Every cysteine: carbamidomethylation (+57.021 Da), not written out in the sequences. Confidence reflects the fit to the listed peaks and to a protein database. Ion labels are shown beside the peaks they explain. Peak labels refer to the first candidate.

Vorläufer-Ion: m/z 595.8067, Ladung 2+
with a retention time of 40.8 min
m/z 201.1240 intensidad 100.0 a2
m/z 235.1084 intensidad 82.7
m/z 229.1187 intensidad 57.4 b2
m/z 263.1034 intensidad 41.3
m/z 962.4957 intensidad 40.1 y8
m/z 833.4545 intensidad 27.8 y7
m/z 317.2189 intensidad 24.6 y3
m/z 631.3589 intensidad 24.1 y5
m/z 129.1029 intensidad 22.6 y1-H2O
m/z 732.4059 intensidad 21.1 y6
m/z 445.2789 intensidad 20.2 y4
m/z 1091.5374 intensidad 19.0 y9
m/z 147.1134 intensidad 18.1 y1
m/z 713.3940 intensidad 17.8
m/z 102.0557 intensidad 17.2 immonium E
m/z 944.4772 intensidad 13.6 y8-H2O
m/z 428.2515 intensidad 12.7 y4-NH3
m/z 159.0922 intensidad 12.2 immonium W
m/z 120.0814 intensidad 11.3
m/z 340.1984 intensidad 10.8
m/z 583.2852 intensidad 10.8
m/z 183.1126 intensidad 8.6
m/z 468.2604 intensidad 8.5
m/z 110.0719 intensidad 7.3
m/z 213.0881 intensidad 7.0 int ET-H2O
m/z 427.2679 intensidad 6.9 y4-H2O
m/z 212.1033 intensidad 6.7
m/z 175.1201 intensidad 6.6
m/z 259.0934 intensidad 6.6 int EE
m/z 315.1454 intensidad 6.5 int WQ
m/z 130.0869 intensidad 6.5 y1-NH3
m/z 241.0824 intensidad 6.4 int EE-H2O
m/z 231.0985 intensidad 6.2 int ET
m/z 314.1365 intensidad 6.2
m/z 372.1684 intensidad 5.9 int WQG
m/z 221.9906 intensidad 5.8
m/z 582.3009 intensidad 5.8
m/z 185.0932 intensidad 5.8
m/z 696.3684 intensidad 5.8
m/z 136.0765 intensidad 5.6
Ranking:
1) VEETTWQGLK (99%)
Modifications: none; Precursor error: +0.8 ppm

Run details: Source organism: Homo sapiens. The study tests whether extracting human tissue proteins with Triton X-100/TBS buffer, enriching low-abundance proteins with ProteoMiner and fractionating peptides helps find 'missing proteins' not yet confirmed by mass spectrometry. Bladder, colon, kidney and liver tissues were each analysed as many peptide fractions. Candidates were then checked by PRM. Experimental condition: material: liver tissue; method: LC-MS/MS, Q Exactive HF. The data were collected using HCD fragmentation.